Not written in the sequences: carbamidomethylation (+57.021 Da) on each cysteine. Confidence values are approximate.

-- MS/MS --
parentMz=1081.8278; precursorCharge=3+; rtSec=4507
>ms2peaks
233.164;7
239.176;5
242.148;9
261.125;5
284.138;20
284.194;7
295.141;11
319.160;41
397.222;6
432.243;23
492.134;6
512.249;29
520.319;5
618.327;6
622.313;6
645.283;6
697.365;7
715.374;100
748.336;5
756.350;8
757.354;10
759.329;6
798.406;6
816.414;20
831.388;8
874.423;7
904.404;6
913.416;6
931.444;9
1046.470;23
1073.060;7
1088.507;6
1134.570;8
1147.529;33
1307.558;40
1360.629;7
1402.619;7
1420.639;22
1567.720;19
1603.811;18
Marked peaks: {"y6+": 715.374, "y3+": 319.160, "y11+": 1307.558, "y10+": 1147.529, "int PWLD": 512.249, "y9+": 1046.470, "y4+": 432.243, "y12+": 1420.639, "int PW": 284.138, "y7+": 816.414, "y13+": 1567.720, "int FF": 295.141, "b8-NH3+": 757.354, "y8+": 931.444, "b9+": 831.388, "y6-H2O+": 697.365, "b3+": 284.194, "y12-H2O+": 1402.619, "int PWL": 397.222, "y7-H2O+": 798.406, "int CTDD": 492.134, "y5+": 618.327, "y15-NH3++": 913.416, "y11-H2O++": 645.283}
Possible peptides:
  GILSM[Oxidation]ANAGPNTNGSQFFICTDDTPWLDGK - fairly high
Mods: oxidation on M5; Elemental formula: C140H211N37O48S2; Error: -1.0 ppm; Explained intensity: 80%; Cleavages seen: 13 of 29; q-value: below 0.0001; Protein's organism: Phaeodactylum tricornutum; Residues the ladder does not order: G1-L3, S4-G9, P10-F17, D28-K30

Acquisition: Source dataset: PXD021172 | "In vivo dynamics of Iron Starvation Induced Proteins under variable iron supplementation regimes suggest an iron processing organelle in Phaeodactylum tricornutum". Biological source: Phaeodactylum tricornutum. The proteins were cleaved with trypsin. MS instrument: Q Exactive Plus.